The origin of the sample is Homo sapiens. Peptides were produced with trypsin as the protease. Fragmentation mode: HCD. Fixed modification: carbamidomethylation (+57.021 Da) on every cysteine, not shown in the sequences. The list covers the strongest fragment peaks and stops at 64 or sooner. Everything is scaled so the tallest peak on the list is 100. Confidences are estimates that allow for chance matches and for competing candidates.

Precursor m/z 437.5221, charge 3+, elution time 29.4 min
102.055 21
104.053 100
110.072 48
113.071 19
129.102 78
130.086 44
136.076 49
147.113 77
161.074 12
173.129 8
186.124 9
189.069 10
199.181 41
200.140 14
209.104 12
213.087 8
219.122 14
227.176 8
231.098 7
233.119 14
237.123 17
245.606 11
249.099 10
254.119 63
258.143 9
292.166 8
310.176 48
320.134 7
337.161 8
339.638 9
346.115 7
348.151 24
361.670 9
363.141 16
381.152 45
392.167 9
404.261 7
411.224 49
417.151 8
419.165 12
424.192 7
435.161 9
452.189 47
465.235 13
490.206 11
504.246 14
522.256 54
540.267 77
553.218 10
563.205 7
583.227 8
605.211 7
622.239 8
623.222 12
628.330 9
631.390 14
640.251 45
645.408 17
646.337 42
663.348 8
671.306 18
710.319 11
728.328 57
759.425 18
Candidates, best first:
- DQHAMGMETYK | 99%
Elemental formula: C54H83N15O19S2; Calculated monoisotopic mass: 1309.5431 Da; Precursor error: +1.0 ppm; Matched intensity: 67%; Protein match: Ubiquitin carboxyl-terminal hydrolase 34 (USP34, Q70CQ2); Protein positions: 1040-1050; Observed mass: 1309.544 Da; Stretches of unproven order: D1-H3
Peak labels:
imm E	102.055
imm M	104.053
imm H	110.072
y(1)-18	129.102
y(1)-17	130.086
imm Y	136.076
y(1)	147.113
MG-28 internal	161.074
MG internal	189.069
HA internal	209.104
ET-18 internal	213.087
ET internal	231.098
y(2)-18	292.166
y(2)	310.176
QHA internal	337.161
b(3)-18	363.141
b(3)	381.152
y(3)	411.224
a(4)	424.192
b(4)-17	435.161
b(4)	452.189
y(4)-18	522.256
y(4)	540.267
b(5)	583.227
b(6)-18	622.239
b(6)-17	623.222
b(6)	640.251
y(5)	671.306
y(6)-18	710.319
y(6)	728.328